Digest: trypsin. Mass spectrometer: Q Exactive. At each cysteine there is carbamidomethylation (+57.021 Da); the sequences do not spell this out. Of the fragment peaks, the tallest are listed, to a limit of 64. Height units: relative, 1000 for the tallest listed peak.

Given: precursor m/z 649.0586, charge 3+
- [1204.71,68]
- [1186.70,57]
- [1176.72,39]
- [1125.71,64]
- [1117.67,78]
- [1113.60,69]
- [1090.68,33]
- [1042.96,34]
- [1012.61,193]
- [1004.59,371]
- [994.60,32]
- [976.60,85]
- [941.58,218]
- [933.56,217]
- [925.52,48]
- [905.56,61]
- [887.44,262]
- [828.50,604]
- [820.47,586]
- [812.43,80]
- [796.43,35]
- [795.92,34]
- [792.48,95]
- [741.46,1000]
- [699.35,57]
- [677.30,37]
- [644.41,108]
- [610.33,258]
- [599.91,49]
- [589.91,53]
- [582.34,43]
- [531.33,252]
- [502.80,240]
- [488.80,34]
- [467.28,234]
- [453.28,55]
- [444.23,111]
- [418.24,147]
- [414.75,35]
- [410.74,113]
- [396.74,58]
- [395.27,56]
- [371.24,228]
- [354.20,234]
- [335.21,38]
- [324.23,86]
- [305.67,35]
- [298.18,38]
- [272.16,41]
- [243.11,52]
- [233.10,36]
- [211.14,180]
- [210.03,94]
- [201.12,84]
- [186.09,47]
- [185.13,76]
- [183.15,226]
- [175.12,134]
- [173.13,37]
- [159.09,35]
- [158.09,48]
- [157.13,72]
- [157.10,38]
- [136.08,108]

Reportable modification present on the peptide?
Modifications to report: none.

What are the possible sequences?
ERPQVPIIALSPILATAR
Confidence in the match: very strong, 98%

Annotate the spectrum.
int. IA-CO = 157.13, y_1-NH3 = 158.09, int. LS-CO = 173.13, y_1 = 175.12, int. PI-CO = 183.15, int. IA = 185.13, int. LS = 201.12, int. PI = 211.14, int. ALS = 272.16, int. LSP = 298.18, b_5++ = 305.67, int. PII = 324.23, b_6++ = 354.20, y_7++ = 371.24, int. PIIA = 395.27, b_7++ = 410.74, y_8++ = 414.75, y_4 = 418.24, b_8++ = 467.28, b_9++ = 502.80, y_5 = 531.33, b_5 = 610.33, y_6 = 644.41, y_7 = 741.46, a_7 = 792.48, b_7 = 820.47, y_8 = 828.50, a_8 = 905.56, b_8 = 933.56, y_9 = 941.58, a_9 = 976.60, y_10-H2O = 994.60, b_9 = 1004.59, y_10 = 1012.61, b_10 = 1117.67, y_11 = 1125.71, b_11-H2O = 1186.70, b_11 = 1204.71